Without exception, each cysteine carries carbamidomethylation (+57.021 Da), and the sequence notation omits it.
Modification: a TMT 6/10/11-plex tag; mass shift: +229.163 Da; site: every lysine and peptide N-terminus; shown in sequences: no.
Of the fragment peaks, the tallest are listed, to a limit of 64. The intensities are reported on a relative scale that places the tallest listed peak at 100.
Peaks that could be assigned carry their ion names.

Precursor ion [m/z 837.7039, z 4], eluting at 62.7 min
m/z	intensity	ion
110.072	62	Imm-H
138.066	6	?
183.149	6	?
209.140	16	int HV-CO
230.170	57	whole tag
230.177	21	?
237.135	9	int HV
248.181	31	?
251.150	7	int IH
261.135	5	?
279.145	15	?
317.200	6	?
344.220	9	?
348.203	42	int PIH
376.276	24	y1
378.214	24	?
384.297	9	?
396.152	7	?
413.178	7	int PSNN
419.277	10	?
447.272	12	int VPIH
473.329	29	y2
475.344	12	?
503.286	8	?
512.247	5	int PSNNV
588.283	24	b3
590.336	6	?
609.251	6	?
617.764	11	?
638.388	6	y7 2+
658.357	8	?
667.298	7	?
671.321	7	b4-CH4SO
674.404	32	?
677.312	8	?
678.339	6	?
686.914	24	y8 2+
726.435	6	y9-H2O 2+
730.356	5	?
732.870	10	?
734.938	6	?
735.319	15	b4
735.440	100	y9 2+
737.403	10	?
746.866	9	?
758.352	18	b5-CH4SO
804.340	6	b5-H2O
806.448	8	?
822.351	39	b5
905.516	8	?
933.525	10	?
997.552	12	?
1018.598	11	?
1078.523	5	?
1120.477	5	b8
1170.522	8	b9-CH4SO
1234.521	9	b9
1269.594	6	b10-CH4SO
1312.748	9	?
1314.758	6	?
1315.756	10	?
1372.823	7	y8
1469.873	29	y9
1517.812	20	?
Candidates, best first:
- ENDM[+15.9949]SPSNNVVPIHVPPTTENKPK [probable, 90%]
Elemental formula: C137[13C]12H242N35[15N]3O46S | Explained intensity: 60% | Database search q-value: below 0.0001 | Protein match: Ras-related protein Rab-11A (RAB11A, P62491) | Residues: 186-209 | Protein's organism: Homo sapiens | Measured neutral mass: 3346.786 Da | Stretches of unproven order: E1-D3, P6-N8, V10-V15, T18-K22

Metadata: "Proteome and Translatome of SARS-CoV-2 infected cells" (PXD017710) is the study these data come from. Organism(s): Homo sapiens. Methanol/chloroform precipitation, urea lysis, LysC/trypsin digestion, C18 SepPak desalting, TMT labelling, pooling, high-pH reversed-phase fractionation (8 fractions); Q Exactive HF. Conditions of this sample: run type: fraction series; material: cells; fraction: 4. Proteolytic enzyme: trypsin. The mass spectrometer used was Q Exactive HF, with HCD as the fragmentation method.